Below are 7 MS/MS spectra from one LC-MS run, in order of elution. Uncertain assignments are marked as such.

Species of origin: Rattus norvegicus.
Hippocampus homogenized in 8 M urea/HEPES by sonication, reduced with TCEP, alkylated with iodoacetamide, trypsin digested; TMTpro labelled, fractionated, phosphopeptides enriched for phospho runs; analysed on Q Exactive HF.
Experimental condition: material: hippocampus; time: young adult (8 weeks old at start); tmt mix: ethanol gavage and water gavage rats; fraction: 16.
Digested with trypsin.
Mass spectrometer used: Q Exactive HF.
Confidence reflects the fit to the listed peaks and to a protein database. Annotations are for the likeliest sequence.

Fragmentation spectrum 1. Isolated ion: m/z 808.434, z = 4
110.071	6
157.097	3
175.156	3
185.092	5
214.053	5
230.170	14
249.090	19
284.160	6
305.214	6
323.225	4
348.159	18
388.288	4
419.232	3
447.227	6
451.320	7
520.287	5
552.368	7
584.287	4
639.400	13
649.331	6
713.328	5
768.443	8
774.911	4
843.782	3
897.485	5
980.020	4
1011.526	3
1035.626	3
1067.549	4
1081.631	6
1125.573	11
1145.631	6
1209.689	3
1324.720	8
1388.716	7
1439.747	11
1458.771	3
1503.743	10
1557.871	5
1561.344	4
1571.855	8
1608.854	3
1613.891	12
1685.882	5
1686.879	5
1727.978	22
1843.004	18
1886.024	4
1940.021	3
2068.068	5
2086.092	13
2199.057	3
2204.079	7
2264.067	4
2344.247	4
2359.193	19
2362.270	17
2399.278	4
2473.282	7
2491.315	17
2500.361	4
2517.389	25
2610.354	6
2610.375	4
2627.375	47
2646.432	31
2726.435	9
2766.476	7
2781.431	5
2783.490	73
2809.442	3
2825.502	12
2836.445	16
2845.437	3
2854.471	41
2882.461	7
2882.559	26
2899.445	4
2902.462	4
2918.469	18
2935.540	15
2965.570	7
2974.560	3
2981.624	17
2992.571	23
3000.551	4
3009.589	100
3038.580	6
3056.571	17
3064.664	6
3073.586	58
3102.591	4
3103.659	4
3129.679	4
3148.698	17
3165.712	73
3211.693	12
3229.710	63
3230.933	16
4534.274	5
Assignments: y11 at 1727.978, b2 at 249.090, y12 at 1843.004, b3 at 348.159, y3 at 639.400, y14 at 2086.092, b10-64 at 1439.747, y8 at 1125.573, b10 at 1503.743, y4 at 768.443, b9-64 at 1324.720, y1 at 451.320, y17-18 at 2766.476, b9 at 1388.716, y2 at 552.368, b6-64 at 649.331, b3-64 at 284.160, imm(H) at 110.071, b7 at 1145.631, tag ion at 305.214, b7-64 at 1081.631, b4 at 447.227, b6 at 713.328, y14-18 at 2068.068, b2-64 at 185.092, y9 at 1557.871, y5 at 897.485, b5-64 at 520.287, y20 at 3129.679, b5 at 584.287, y15-18 at 2500.361, b17-64 at 2399.278, y13-18 at 1940.021, b8-64 at 1209.689, y6 at 1011.526, a4 at 419.232
Leading candidate: TM(+15.99)VVHEK(+304.21)QDDLGK(+304.21)GGNEESTK(+304.21)
P(correct): 99%
Next best: none close
Monoisotopic mass: 3229.7070 Da
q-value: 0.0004
Stretches of unproven order: Q8-D9, L11-G12

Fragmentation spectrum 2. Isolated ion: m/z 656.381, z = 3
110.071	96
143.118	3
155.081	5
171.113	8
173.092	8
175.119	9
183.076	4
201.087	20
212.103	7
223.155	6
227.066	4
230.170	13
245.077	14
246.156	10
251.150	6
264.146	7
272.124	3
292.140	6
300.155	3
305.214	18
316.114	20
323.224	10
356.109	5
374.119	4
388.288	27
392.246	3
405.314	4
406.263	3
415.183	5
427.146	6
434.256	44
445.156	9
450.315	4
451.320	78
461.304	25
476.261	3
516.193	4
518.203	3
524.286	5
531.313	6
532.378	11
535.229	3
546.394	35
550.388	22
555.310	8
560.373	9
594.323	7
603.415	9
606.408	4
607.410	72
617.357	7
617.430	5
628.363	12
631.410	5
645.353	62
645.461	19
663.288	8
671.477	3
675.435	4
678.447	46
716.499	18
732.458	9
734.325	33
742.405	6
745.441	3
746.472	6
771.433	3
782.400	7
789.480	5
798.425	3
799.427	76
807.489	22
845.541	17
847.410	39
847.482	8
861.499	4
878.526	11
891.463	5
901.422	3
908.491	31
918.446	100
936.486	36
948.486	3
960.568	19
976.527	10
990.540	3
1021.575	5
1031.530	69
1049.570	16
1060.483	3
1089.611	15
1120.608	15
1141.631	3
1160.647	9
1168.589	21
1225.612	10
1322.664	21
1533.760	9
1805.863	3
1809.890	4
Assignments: y1 at 451.320, y3 at 607.410, b9^2 at 645.353, y4 at 678.447, b2 at 546.394, y2 at 550.388, y5 at 807.489, y10 at 1322.664, internal-AED at 316.114, b6 at 960.568, b3 at 645.461, tag ion at 305.214, b4 at 716.499, b5 at 845.541, b7 at 1089.611, y6 at 878.526, y2-18 at 532.378, internal-K(+304.21)VA at 603.415, internal-AEDE at 445.156, b8 at 1160.647, internal-K(+304.21)VAE at 732.458, y5-18 at 789.480, internal-VAED at 415.183, internal-EDE-18 at 356.109, internal-EDE at 374.119, y6-17 at 861.499, y7-17 at 990.540, internal-AEA at 272.124, internal-VAE at 300.155
Leading candidate: IK(+304.21)VAEDEAEAGVK(+304.21)
P(correct): 99%
Next best: none close
Monoisotopic mass: 1966.1232 Da
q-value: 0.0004
Stretches of unproven order: I1-K2

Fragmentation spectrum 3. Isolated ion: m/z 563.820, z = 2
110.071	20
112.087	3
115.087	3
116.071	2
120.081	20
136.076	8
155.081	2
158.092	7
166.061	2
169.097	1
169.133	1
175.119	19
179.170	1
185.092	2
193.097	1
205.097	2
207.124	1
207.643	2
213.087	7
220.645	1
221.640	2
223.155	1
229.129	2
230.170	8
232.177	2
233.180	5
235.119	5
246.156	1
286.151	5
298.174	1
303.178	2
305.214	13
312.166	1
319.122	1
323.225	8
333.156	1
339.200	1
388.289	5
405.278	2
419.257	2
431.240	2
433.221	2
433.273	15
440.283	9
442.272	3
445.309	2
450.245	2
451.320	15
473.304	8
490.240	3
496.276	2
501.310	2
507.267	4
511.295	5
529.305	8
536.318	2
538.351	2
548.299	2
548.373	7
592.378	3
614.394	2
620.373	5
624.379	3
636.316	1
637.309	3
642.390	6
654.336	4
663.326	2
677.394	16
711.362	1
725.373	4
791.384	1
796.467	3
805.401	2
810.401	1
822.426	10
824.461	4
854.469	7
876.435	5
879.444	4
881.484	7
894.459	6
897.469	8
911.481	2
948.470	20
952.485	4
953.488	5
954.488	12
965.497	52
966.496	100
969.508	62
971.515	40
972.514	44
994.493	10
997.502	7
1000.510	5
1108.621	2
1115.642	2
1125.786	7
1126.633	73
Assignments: precursor at 1126.633, imm(F) at 120.081, y1 at 175.119, b4 at 677.394, tag ion at 305.214, b2 at 473.304, y1-17 at 158.092, b6 at 881.484, b3 at 620.373, y3-17 at 286.151, y6 at 654.336, b5 at 824.461, y7 at 725.373, y5 at 507.267, a5 at 796.467, imm(R-17) at 112.087, y6-17 at 637.309, y5-17 at 490.240, a3 at 592.378, y4-17 at 433.221, y2-17 at 229.129, y3 at 303.178, a2 at 445.309, y4 at 450.245, y2 at 246.156
Leading candidate: (+304.21)-PAFGFGAR
P(correct): 90%
Next best: none close
Monoisotopic mass: 1125.6256 Da
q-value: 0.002
Stretches of unproven order: none

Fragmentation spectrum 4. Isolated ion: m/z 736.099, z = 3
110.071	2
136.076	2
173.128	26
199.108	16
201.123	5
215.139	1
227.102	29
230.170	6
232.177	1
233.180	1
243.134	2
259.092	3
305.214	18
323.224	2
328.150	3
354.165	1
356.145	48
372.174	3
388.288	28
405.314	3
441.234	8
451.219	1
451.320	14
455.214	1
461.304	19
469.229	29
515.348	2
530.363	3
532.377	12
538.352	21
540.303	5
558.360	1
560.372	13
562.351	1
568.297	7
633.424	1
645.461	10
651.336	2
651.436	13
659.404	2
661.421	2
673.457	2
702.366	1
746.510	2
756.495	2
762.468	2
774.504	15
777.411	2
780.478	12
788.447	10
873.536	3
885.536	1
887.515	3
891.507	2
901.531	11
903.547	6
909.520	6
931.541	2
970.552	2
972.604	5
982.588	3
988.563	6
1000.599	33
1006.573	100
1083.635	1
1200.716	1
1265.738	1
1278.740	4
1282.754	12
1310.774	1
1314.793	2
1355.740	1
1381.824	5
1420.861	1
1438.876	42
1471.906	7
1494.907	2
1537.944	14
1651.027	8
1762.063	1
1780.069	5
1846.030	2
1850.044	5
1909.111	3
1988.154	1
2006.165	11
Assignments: y6 at 1006.573, internal-PEE at 356.145, y7 at 1438.876, internal-PEELVK(+304.21) at 1000.599, internal-PE at 227.102, internal-PEEL at 469.229, a2 at 173.128, y2 at 538.352, tag ion at 305.214, internal-PE-28 at 199.108, internal-ELVK(+304.21) at 774.504, y1 at 451.320, y8 at 1537.944, y3 at 651.436, internal-VK(+304.21) at 532.377, y4 at 780.478, y12 at 2006.165, internal-LVK(+304.21) at 645.461, internal-K(+304.21)PEE at 788.447, y9 at 1651.027, internal-PEELV at 568.297, y5 at 909.520, y6-18 at 988.563, y10 at 1780.069, b2 at 201.123, y11 at 1909.111, internal-EEL at 372.174, internal-K(+304.21)P at 530.363, internal-EE at 259.092, y4-18 at 762.468, b6-18 at 651.336, internal-EL at 243.134, internal-K(+304.21)PE at 659.404, y5-18 at 891.507, y3-18 at 633.424, y7-18 at 1420.861, internal-EEL-18 at 354.165, internal-EL-28 at 215.139, b8 at 1200.716, y10-18 at 1762.063, y12-18 at 1988.154, internal-VPEE at 455.214
Leading candidate: TVPEELVK(+304.21)PEELSK(+304.21)
P(correct): 99%
Next best: none close
Monoisotopic mass: 2205.2753 Da
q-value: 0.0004
Stretches of unproven order: T1-V2

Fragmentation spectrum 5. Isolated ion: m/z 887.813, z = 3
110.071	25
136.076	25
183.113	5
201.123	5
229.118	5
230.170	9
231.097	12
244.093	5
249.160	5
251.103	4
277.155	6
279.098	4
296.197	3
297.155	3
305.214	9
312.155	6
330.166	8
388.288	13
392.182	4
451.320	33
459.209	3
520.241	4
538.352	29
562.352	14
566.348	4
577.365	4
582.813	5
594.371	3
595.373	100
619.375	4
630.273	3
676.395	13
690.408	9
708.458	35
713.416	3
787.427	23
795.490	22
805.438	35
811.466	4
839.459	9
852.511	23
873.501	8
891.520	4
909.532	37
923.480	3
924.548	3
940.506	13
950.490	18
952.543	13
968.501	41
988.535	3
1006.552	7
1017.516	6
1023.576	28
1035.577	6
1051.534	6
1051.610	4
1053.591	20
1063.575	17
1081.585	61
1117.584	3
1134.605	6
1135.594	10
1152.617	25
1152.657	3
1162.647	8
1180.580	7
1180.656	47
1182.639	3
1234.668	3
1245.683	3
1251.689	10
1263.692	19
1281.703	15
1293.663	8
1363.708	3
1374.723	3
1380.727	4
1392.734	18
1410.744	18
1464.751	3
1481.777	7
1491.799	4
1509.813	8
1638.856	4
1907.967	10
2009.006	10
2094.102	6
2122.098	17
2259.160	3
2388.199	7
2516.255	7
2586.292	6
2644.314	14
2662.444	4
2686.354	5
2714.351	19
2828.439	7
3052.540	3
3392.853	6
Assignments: y3 at 595.373, b7 at 1081.585, b8 at 1180.656, b6 at 968.501, y7 at 909.532, y4 at 708.458, b5 at 805.438, y1 at 451.320, y2 at 538.352, y8 at 1023.576, y9 at 1152.617, imm(Y) at 136.076, y6 at 852.511, b5-18 at 787.427, y5 at 795.490, a7 at 1053.591, b9-18 at 1263.692, b10-18 at 1392.734, b6-18 at 950.490, b10 at 1410.744, b7-18 at 1063.575, b9 at 1281.703, b2 at 562.352, internal-K(+304.21)GAD at 676.395, a6 at 940.506, internal-TE at 231.097, y9-17 at 1135.594, y10 at 1251.689, tag ion at 305.214, b4 at 690.408, internal-VTE at 330.166, b8-18 at 1162.647, b11 at 1509.813, y12 at 1481.777, y8-17 at 1006.552, internal-YL at 277.155, internal-VTE-18 at 312.155, y9-18 at 1134.605, internal-VT at 201.123, internal-YL-28 at 249.160, internal-VT-18 at 183.113, internal-EV at 229.118, internal-EN at 244.093, internal-DY at 279.098, internal-DYL at 392.182, y7-18 at 891.520, internal-DY-28 at 251.103, y3-18 at 577.365, b12 at 1638.856, y11 at 1380.727, b11-18 at 1491.799, b3 at 619.375, a8 at 1152.657, y11-17 at 1363.708, y12-17 at 1464.751, y10-17 at 1234.668, internal-TEVE at 459.209
Leading candidate: EK(+304.21)GADYLVTEVENGGSLGSK(+304.21)
P(correct): 99%
Next best: none close
Monoisotopic mass: 2660.4154 Da
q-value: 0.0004
Stretches of unproven order: E1-K2

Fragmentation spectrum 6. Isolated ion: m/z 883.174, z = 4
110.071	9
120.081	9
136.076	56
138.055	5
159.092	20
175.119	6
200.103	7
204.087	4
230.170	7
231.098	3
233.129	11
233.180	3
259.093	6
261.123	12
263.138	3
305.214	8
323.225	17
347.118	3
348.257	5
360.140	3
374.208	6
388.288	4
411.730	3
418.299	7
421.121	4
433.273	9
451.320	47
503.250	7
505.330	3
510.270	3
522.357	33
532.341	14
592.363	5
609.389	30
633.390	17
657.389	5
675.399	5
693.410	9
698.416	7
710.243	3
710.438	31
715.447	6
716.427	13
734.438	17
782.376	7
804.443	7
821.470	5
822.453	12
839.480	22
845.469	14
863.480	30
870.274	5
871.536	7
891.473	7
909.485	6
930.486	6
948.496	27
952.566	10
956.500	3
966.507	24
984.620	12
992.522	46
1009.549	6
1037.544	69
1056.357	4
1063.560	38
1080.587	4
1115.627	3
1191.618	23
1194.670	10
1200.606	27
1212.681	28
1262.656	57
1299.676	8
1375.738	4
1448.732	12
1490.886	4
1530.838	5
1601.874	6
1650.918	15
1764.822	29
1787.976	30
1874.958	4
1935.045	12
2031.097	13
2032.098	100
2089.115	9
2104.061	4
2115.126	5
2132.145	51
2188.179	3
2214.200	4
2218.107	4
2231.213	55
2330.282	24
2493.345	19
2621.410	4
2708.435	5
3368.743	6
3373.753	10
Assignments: b9 at 1262.656, imm(Y) at 136.076, y1 at 451.320, b6 at 992.522, b7 at 1063.560, y2 at 522.357, y4 at 710.438, b5 at 863.480, y3 at 609.389, y8 at 1212.681, b8 at 1191.618, y5 at 839.480, imm(W) at 159.092, b3 at 633.390, b4 at 734.438, b2 at 532.341, b5-18 at 845.469, b4-18 at 716.427, b10 at 1448.732, internal-YP at 261.123, y5-17 at 822.453, internal-YP-28 at 233.129, y6 at 952.566, y8-18 at 1194.670, b1 at 433.273, y4-17 at 693.410, tag ion at 305.214, internal-PYLE at 503.250, internal-AQ at 200.103, internal-PYL at 374.208, internal-EE at 259.093, y3-17 at 592.363, y5-18 at 821.470, y9 at 1375.738, internal-C(+57.02)ME at 421.121, internal-TEE at 360.140, y2-17 at 505.330, y7 at 1115.627, internal-WC(+57.02) at 347.118, internal-TE at 231.098, y5-17^2 at 411.730
Leading candidate: (+304.21)-QVTTEEAQAWC(+57.02)MEN(+0.98)GNYPYLETSAK(+304.21)
P(correct): 75%
Next best: (+304.21)-QVTTEEAQAWC(+57.02)MENGN(+0.98)YPYLETSAK(+304.21) (10%)

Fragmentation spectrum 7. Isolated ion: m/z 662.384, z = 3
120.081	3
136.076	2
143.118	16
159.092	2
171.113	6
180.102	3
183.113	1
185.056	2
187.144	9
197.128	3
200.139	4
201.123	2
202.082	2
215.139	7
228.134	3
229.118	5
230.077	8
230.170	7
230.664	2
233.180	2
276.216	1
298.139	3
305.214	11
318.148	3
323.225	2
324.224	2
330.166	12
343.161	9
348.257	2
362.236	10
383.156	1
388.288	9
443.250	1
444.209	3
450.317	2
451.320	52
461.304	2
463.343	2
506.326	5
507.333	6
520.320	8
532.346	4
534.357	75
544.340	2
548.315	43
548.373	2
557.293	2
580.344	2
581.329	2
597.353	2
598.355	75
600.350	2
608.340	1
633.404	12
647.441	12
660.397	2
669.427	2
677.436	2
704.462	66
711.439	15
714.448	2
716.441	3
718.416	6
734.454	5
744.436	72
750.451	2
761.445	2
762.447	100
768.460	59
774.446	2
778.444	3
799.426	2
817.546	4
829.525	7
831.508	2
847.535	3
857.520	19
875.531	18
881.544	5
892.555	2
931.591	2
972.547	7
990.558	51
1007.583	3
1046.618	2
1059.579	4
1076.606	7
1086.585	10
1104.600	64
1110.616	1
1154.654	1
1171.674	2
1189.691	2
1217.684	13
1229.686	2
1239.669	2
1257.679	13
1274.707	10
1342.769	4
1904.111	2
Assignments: b4 at 762.447, y2 at 598.355, y2-64 at 534.357, b4-18 at 744.436, y4-64 at 704.462, b7 at 1104.600, y4 at 768.460, y1 at 451.320, b6 at 990.558, b2 at 548.315, b5-18 at 857.520, b5 at 875.531, internal-IG-28 at 143.118, y3 at 711.439, b8 at 1217.684, b9-17 at 1257.679, y3-64 at 647.441, internal-TIN(+0.98) at 330.166, a3 at 633.404, tag ion at 305.214, b7-18 at 1086.585, b9 at 1274.707, b1 at 362.236, internal-LT-28 at 187.144, internal-IN(+0.98)N at 343.161, a2 at 520.320, internal-N(+0.98)N at 230.077, internal-LT at 215.139, a7 at 1076.606, b6-18 at 972.547, internal-IG at 171.113, internal-IN(+0.98) at 229.118, y5 at 881.544, a4 at 734.454, internal-NI-28 at 200.139, y5-64 at 817.546, internal-NI at 228.134, internal-GIM(+15.99) at 318.148, a5 at 847.535, internal-LT-18 at 197.128, internal-TIN(+0.98)N at 444.209, imm(W) at 159.092, y4-18 at 750.451, y2-17 at 581.329, y7-64 at 1046.618, y2-18 at 580.344, y6-64 at 931.591, a8 at 1189.691, internal-N(+0.98)N-28 at 202.082, internal-IN(+0.98)-28 at 201.123, y7 at 1110.616, internal-LTIN(+0.98) at 443.250
Leading candidate: (+304.21)-GWLTIN(+0.98)NIGIM(+15.99)K(+304.21)
P(correct): 98%
Next best: none close
Monoisotopic mass: 1984.1313 Da
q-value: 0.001
Stretches of unproven order: L3-T4